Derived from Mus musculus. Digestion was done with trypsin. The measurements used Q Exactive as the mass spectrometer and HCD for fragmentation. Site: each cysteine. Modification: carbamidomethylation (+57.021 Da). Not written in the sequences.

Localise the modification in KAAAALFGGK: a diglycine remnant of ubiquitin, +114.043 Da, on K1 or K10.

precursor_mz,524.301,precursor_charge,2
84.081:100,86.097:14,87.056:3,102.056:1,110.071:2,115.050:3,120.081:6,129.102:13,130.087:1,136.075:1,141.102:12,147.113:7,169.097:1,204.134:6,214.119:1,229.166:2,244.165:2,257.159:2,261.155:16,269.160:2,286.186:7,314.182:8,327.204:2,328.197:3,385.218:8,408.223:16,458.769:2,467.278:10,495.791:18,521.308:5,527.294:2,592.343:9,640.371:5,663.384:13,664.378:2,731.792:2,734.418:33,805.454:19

With the modification on K1 there is a fit to y4 at 408.223, y8 at 734.418 and y9 at 805.454; with it on K10 there is not. The site is K1: K[+114.0429]AAAALFGGK.

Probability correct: 0.99
Peak labels:
- 84.081: K-NH3 immonium
- 734.418: y8
- 805.454: y9
- 261.155: y3
- 408.223: y4
- 86.097: L/I immonium
- 663.384: y7
- 129.102: y1-H2O
- 592.343: y6
- 385.218: b3
- 314.182: b2
- 286.186: a2
- 147.113: y1
- 120.081: F immonium
- 204.134: y2
- 640.371: b6
- 521.308: y5
- 87.056: internal GG-CO
- 115.050: internal GG
- 327.204: internal AAAL
- 527.294: b5
- 214.119: internal AAA
- 130.087: y1-NH3